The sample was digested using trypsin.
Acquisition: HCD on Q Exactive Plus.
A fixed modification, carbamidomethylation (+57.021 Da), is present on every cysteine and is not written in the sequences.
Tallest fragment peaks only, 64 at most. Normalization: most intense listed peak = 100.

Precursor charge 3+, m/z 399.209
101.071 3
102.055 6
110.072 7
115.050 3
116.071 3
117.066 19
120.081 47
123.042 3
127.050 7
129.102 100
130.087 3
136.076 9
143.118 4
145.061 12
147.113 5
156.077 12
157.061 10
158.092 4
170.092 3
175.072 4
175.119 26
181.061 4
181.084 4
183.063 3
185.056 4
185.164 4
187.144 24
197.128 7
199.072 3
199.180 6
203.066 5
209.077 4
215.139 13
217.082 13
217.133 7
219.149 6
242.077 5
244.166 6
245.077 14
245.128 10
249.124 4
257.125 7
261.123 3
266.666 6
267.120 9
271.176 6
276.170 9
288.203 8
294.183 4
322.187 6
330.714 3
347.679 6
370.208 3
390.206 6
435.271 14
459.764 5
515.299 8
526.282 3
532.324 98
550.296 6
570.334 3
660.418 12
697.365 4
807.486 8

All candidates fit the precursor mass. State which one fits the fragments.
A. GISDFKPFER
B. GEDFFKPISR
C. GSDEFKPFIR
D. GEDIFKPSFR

The answer is GSDEFKPFIR, option C. Count of matched b and y ions: 1 for A, 1 for B, 10 for C and 2 for D.

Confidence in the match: high, 99%
Assignments:
mz,ion
102.055,immonium E
117.066,a2
120.081,immonium F
127.050,b2-H2O
145.061,b2
158.092,y1-NH3
175.072,SD-CO internal
175.119,y1
185.056,SD-H2O internal
203.066,SD internal
217.082,DE-CO internal
217.133,PF-CO internal
242.077,b3-H2O
245.077,DE internal
245.128,PF internal
266.666,y4 2+
271.176,y2-NH3
276.170,FK internal
288.203,y2
330.714,y5 2+
435.271,y3
459.764,y7-H2O 2+
515.299,y4-NH3
526.282,y8 2+
532.324,y4
660.418,y5
807.486,y6